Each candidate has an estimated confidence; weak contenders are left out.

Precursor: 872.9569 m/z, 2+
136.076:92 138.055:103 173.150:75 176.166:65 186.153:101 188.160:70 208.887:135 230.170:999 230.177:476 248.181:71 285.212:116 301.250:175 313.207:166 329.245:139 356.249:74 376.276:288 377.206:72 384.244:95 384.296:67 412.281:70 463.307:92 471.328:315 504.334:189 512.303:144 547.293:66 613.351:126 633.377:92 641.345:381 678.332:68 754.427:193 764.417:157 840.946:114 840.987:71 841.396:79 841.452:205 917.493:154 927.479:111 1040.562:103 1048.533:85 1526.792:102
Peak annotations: 376.276: y1 +K[TMT6plex] | 504.334: y2 +Q | 633.377: y3 +E | 764.417: y4 +M | 927.479: y5 +Y | 1040.562: y6 +L | 377.206: b1 +[TMT6plex]-M[Oxidation] | 384.244: b2-64 | 512.303: b3-64 | 641.345: b4-64 | 754.427: b5-64 | 917.493: b6-64 | 1048.533: b7-64 | 136.076: immonium Y | 230.170: whole tag
Assignment: [TMT6plex]-M[Oxidation]AQELYMEQK[TMT6plex]
Estimated probability: 99%
Mods: a TMT 6/10/11-plex tag on the N-terminus, oxidation on M1 and a TMT 6/10/11-plex tag on K10 | Monoisotopic mass: 1743.8941 Da | Share of listed intensity explained: 50% | Backbone bonds with an ion: 7 of 9 | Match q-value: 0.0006 | Precursor neutral mass: 1743.899 Da

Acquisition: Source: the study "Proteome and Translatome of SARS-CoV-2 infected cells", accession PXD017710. Organism of origin: Homo sapiens. Sample details: run type: fraction series; material: cells; fraction: 4. Proteins were proteolysed with trypsin. Measured on Q Exactive HF (HCD).